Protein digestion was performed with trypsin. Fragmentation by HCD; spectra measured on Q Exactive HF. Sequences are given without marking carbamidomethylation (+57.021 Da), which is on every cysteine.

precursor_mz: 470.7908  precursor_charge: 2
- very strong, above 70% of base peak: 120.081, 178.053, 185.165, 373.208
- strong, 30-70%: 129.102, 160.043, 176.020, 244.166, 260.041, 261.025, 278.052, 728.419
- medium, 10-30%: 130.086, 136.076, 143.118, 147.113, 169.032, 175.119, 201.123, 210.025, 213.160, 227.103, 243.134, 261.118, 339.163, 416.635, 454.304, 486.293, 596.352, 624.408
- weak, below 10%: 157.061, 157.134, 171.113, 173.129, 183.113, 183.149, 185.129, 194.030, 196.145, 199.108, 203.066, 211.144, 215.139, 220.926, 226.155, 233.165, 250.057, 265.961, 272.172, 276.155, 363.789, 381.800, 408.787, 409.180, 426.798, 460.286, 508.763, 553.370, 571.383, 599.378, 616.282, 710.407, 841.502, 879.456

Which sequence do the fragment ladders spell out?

Given a precursor m/z of 470.7908 and a charge of 2+, the neutral mass equals 939.567 Da.

The y ions, taken from the C-terminus, build up from water plus a proton (19.018):
y1 147.113: +128.095 = K
y2 276.155: +129.042 = E
y3 373.208: +97.053 = P
y4 486.293: +113.085 = L/I
y5 599.378: +113.085 = L/I
y6 728.419: +129.041 = E
y7 841.502: +113.083 = L/I
Last y -> MH+ (whole peptide): 99.07 = V

VIELLPEK matches; calculated mass 939.564 Da. Caveat: nothing in these steps tells L from I.

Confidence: high, 99%
Marked peaks: 129.10 -> y1-H2O | 130.09 -> y1-NH3 | 147.11 -> y1 | 185.17 -> a2 | 213.16 -> b2 | 276.16 -> y2 | 373.21 -> y3 | 486.29 -> y4 | 599.38 -> y5 | 710.41 -> y6-H2O | 728.42 -> y6 | 841.50 -> y7